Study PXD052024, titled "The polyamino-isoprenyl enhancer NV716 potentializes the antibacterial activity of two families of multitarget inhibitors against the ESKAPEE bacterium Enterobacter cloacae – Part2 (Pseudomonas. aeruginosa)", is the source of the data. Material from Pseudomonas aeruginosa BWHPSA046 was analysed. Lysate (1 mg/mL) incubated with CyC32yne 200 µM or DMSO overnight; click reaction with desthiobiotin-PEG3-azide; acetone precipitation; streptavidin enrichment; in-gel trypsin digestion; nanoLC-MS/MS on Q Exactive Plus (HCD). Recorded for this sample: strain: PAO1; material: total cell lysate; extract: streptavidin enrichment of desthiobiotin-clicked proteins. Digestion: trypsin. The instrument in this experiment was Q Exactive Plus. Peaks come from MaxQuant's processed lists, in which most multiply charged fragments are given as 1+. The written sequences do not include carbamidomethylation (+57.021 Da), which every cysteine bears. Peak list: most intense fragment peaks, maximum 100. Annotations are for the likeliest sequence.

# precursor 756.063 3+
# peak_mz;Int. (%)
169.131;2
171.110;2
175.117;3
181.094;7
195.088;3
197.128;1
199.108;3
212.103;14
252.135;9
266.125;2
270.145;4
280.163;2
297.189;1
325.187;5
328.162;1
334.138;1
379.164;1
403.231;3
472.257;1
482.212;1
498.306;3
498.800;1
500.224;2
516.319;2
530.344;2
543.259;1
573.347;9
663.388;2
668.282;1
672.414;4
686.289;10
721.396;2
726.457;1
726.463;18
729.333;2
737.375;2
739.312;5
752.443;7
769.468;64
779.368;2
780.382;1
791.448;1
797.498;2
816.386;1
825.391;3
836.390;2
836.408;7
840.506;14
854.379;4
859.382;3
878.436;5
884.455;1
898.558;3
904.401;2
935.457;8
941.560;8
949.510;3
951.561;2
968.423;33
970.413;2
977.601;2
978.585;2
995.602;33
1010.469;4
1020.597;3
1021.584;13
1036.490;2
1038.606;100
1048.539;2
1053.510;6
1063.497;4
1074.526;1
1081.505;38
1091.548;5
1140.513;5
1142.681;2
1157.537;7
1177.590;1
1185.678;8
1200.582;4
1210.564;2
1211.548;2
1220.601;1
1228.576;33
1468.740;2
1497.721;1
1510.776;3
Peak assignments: 175.117: y1+, 573.347: y5+, 672.414: y6+, 769.468: y7+, 840.506: y8+, 941.560: y9+, 1038.606: y10+, 1185.678: y11+, 195.088: b2+, 266.125: b3+, 500.224: b5+, 686.289: b7+, 379.164: b8++, 854.379: b9+, 968.423: b10+, 1081.505: b11+, 1228.576: b12+, 1497.721: b15+, 752.443: y7-NH3+, 1020.597: y10-H2O+, 1021.584: y10-NH3+, 482.212: b5-H2O+, 668.282: b7-H2O+, 739.312: b8-H2O+, 1063.497: b11-H2O+, 1210.564: b12-H2O+, 1211.548: b12-NH3+, 1053.510: a11+, 1200.582: a12+, 197.128: int(PV), 199.108: int(PT), 212.103: int(PN), 252.135: int(PTA-H2O), 270.145: int(PTA), 325.187: int(PNL), 334.138: int(FAD), 472.257: int(PNLF)
Sequences that fit:
1. GHASFADAPNLFPTAPVGAVK[+43.0058]R (confidence 0.90)
Modified residues: carbamylation on K21 | Elemental formula: C102H156N30O29 | Monoisotopic mass: 2265.1654 Da | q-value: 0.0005